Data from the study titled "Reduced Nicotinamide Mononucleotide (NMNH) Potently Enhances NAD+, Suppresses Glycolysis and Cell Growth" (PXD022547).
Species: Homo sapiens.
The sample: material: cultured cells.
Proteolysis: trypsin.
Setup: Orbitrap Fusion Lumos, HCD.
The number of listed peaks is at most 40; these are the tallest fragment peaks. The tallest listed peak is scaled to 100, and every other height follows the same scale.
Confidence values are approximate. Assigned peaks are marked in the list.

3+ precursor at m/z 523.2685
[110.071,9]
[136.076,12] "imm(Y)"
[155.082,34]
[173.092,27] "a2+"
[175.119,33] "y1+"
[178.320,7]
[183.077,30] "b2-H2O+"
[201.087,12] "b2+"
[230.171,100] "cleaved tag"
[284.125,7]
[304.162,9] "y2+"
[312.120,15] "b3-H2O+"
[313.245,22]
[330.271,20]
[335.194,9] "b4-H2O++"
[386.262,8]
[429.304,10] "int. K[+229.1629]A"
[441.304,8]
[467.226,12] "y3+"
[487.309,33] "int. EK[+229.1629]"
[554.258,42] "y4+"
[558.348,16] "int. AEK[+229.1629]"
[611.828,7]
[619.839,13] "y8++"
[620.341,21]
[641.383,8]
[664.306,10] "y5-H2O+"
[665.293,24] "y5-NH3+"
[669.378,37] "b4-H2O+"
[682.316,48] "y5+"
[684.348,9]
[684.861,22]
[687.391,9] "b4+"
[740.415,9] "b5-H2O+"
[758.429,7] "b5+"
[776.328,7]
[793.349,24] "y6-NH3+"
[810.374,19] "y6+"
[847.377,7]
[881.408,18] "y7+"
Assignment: EAEK[+229.1629]AQQSYER
Posterior probability: 99%
Runners-up: none in contention
Mods: a TMT 6/10/11-plex tag on K4
Precursor mass error: -0.3 ppm
Matched intensity: 75%
Bonds covered: 9 of 10
Protein: Formin-binding protein 1-like (FNBP1L, Q5T0N5)